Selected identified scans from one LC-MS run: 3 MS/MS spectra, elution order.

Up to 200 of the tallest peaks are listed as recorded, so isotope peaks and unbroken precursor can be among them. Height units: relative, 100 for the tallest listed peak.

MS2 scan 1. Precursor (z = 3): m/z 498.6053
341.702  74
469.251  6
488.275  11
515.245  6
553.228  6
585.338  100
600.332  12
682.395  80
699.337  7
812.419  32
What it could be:
* LKQETPDPPEALR (probable, 90%)
Mods: none
Molecular formula: C65H108N18O22
Precursor mass error: +3.7 ppm
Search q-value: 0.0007
Stretches of unproven order: L1-T5, P6-D7, E10-R13
Interpreted peaks:
  341.702 y_6++
  488.275 y_4
  585.338 y_5
  600.332 b_5
  682.395 y_6
  812.419 b_7

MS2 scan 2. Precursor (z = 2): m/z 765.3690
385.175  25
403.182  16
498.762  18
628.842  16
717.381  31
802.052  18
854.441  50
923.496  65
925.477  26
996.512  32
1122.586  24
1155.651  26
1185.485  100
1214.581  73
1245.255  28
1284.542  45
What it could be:
* DSLSMAAHADGEVVK (secure, 99%)
Mods: none
Molecular formula: C63H104N18O24S
Precursor mass error: +2.8 ppm
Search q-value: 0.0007
Stretches of unproven order: D1-L3, A9-E12, V14-K15
Interpreted peaks:
  385.175 b_4-H2O
  403.182 b_4
  498.762 y_10++
  717.381 y_7
  854.441 y_8
  925.477 y_9
  996.512 y_10
  1185.485 b_12
  1214.581 y_12
  1284.542 b_13

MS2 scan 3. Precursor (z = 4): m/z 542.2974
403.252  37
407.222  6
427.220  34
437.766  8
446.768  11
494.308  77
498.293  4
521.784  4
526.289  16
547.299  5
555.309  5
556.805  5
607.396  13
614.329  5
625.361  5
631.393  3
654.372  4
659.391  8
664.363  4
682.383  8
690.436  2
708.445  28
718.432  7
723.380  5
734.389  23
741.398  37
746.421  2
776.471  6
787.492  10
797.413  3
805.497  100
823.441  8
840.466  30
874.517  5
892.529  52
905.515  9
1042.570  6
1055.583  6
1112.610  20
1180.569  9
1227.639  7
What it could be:
* WKPLTDVVDGYSPTLPHLK (secure, 99%)
Mods: none
Molecular formula: C102H156N24O28
Precursor mass error: +3.9 ppm
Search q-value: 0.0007
Stretches of unproven order: W1-D6, P16-K19
Interpreted peaks:
  403.252 y_7++
  427.220 internal PLTD
  437.766 y_8-H2O++
  446.768 y_8++
  494.308 y_4
  526.289 internal PLTDV
  547.299 b_10-H2O++
  556.805 y_10++
  607.396 y_5
  614.329 y_11++
  625.361 internal PLTDVV
  659.391 internal PTLPHL
  690.436 y_6-H2O
  708.445 y_6
  723.380 b_6-H2O
  741.398 b_6
  787.492 y_7-H2O
  805.497 y_7
  823.441 b_7-NH3
  840.466 b_7
  874.517 y_8-H2O
  892.529 y_8
  1055.583 y_9
  1112.610 y_10
  1227.639 y_11

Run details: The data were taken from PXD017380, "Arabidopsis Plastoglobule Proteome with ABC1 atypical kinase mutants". Source species: Arabidopsis thaliana. Experimental condition: strain: Col-0; time: 2.5 weeks growth; medium: soil, 16 hour photoperiod. Proteins were proteolysed with trypsin. The mass spectrometer was Q Exactive.